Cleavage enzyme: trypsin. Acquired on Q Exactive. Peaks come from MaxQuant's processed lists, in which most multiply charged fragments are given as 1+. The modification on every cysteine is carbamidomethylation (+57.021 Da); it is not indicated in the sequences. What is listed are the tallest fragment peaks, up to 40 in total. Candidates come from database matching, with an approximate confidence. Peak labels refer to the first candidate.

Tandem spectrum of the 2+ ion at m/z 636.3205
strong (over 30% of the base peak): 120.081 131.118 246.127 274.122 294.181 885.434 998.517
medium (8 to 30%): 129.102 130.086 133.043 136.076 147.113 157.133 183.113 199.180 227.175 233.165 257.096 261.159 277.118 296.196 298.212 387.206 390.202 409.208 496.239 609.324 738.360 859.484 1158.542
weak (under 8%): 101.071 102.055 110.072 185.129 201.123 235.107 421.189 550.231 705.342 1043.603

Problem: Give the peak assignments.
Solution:
imm. E: 102.06
imm. F: 120.08
y1-H2O: 129.10
y1-NH3: 130.09
imm. C(cam): 133.04
y1: 147.11
int LS-H2O: 183.11
int LS: 201.12
int LF-CO: 233.17
a2: 246.13
int LF: 261.16
b2: 274.12
int FE: 277.12
y2: 294.18
b3: 387.21
int LFE: 390.20
y3: 409.21
int CLF: 421.19
y4: 496.24
int CLFE: 550.23
y5: 609.32
y6: 738.36
y7: 885.43
y8: 998.52
y9: 1158.54

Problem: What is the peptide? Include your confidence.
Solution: ICLFELSDFK, 99%

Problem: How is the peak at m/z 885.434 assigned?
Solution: That peak, m/z 885.434, is y7: the last 7 residues (FELSDFK), charge 1+.

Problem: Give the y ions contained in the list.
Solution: y1, y2, y3, y4, y5, y6, y7, y8 and y9.

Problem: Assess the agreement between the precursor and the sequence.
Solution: theoretical_mz=636.3207; error=-0.2 ppm.

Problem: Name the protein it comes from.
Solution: Beta-crystallin B1 (crybb1, Q6DGZ8), residues 133 to 142.